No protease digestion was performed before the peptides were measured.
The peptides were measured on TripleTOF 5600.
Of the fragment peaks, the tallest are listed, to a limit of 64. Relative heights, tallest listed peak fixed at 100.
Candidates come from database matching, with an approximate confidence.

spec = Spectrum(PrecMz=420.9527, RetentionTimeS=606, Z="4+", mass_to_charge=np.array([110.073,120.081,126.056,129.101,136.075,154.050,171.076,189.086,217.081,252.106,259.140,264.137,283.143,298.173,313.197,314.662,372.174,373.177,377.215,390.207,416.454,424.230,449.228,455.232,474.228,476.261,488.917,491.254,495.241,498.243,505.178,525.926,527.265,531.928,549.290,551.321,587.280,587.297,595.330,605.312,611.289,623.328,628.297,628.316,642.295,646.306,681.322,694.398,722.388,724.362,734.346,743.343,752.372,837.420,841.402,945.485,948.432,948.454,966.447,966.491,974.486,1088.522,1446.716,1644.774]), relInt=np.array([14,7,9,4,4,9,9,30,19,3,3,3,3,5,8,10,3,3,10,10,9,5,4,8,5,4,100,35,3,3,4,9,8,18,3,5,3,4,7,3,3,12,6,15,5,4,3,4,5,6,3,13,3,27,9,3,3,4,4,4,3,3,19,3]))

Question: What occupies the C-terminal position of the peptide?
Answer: That is threonine (T).

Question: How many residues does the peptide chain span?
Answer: A total of 14 residues.

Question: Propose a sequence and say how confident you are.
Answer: SEGVRYFVDHNTRT
Probability correct: 0.99
Lower-ranked matches: none in contention

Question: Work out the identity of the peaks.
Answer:
- 488.92: y12(3+)
- 491.25: y4
- 189.09: a2
- 1446.72: y12-18
- 217.08: b2
- 531.93: y13(3+)
- 628.32: y5
- 110.07: Imm-H
- 743.34: y6
- 377.22: y3
- 314.66: y5(2+)
- 416.45: p-18(4+)
- 313.20: int GVR
- 120.08: Imm-F
- 724.36: y12-17(2+)
- 474.23: y4-17
- 646.31: y10-17(2+)
- 136.08: Imm-Y
- 476.26: int GVRY
- 587.28: b10-17(2+)
- 373.18: b4
- 611.29: y5-17
- 372.17: y6(2+)
- 495.24: y8(2+)
- 259.14: y2-17